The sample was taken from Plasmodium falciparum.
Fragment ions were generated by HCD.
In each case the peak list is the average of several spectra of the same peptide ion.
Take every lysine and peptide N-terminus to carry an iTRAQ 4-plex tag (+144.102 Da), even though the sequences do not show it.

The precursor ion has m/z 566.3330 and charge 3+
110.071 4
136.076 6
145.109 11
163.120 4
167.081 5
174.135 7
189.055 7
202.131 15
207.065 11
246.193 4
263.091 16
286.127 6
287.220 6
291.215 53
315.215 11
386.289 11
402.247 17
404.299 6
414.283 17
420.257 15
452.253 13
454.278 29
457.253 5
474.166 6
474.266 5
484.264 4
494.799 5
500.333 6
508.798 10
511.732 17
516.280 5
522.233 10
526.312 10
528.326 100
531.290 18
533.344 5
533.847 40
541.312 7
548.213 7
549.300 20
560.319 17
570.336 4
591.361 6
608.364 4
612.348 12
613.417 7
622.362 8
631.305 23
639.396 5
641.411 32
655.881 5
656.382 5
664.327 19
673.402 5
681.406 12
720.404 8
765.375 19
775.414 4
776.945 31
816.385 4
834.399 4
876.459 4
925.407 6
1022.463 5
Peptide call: LEEDKINIYK [0.99]
PTMs: only the fixed ones; Elemental formula: C69[13C]9H129N16[15N]3O22; Theoretical neutral mass: 1695.9773 Da; Residues whose order the peaks leave open: N7-I8
Peaks accounted for: 291.215 (y1) | 533.847 (y6²⁺) | 454.278 (y2) | 631.305 (b4) | 452.253 (b5²⁺) | 681.406 (y4) | 145.109 (whole tag) | 508.798 (b6²⁺) | 622.362 (b8²⁺) | 720.404 (y9²⁺) | 613.417 (int. KINI) | 591.361 (y7²⁺) | 136.076 (Y immonium) | 500.333 (int. KIN) | 656.382 (y8²⁺ 13C) | 516.280 (b3) | 655.881 (y8²⁺)